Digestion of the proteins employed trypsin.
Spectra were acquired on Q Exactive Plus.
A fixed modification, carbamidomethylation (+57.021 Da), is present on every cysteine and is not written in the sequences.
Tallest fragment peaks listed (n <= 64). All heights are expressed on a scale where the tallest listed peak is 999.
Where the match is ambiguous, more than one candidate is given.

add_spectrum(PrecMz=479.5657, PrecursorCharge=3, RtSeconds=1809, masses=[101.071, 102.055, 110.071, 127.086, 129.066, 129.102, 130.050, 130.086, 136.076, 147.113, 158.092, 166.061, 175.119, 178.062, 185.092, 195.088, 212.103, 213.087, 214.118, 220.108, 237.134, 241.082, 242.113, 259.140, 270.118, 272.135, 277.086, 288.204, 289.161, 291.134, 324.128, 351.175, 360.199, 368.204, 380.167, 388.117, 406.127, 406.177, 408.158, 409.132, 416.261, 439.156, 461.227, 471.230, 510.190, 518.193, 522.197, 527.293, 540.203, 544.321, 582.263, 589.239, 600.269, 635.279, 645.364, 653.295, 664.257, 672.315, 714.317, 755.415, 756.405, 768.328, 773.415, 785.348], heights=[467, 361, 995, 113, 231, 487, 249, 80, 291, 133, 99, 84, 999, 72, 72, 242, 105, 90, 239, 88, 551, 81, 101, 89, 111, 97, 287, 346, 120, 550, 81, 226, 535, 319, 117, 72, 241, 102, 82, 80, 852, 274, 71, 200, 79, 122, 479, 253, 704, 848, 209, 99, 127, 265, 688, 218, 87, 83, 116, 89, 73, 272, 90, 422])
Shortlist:
#1 (carb)-SKM(ox)EEQTQQIR (90%)
Modifications: carbamylation on the N-terminus and oxidation on M3
Share of listed intensity explained: 36%
Backbone bonds with an ion: 8 of 10
Order not shown by the fragments: S1-K2
Marked peaks:
101.071	immonium Q
102.055	immonium E
158.092	y1-NH3
175.119	y1
242.113	b2-NH3
259.140	b2
288.204	y2
388.117	M(ox)EE-H2O internal
406.127	M(ox)EE internal
406.177	b3
416.261	y3
518.193	b4-NH3
527.293	y4-NH3
544.321	y4
645.364	y5
664.257	b5
755.415	y6-H2O
756.405	y6-NH3
773.415	y6